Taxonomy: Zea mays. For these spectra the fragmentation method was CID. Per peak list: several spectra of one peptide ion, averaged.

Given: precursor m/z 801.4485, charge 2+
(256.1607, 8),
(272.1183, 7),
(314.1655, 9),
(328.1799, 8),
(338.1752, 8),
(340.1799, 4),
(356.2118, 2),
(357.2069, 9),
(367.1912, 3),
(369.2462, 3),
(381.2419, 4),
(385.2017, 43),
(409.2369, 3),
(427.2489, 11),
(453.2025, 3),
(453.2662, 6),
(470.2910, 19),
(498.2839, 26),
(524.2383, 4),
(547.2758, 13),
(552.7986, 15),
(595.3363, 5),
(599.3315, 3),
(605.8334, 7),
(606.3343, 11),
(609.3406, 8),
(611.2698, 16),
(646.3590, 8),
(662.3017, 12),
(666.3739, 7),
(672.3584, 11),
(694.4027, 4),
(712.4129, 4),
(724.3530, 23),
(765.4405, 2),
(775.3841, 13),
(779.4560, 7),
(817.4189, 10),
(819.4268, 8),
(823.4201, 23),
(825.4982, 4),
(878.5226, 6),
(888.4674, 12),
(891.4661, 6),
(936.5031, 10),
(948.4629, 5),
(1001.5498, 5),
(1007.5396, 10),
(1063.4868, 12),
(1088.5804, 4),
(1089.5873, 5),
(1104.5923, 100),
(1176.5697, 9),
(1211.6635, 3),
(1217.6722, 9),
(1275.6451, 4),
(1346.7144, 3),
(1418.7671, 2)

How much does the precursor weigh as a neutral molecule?
By the relation M = (m/z − 1.00728) × 2, M is 1600.882 Da.

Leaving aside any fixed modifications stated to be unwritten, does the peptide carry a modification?
No modifications to list.

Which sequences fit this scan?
{"LAAELPALVLSADYR": "99%"}

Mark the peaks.
256.1607 is b3; 272.1183 is internal AAE; 314.1655 is internal AEL; 338.1752 is y2; 340.1799 is internal ELP; 357.2069 is a4; 367.1912 is b4-H2O; 381.2419 is internal PALV; 385.2017 is b4; 453.2025 is y3; 470.2910 is a5; 498.2839 is b5; 524.2383 is y4; 552.7986 is y10++; 595.3363 is b6; 609.3406 is y11++; 611.2698 is y5; 666.3739 is b7; 724.3530 is y6; 779.4560 is b8; 823.4201 is y7; 878.5226 is b9; 936.5031 is y8; 1007.5396 is y9; 1104.5923 is y10; 1217.6722 is y11; 1346.7144 is y12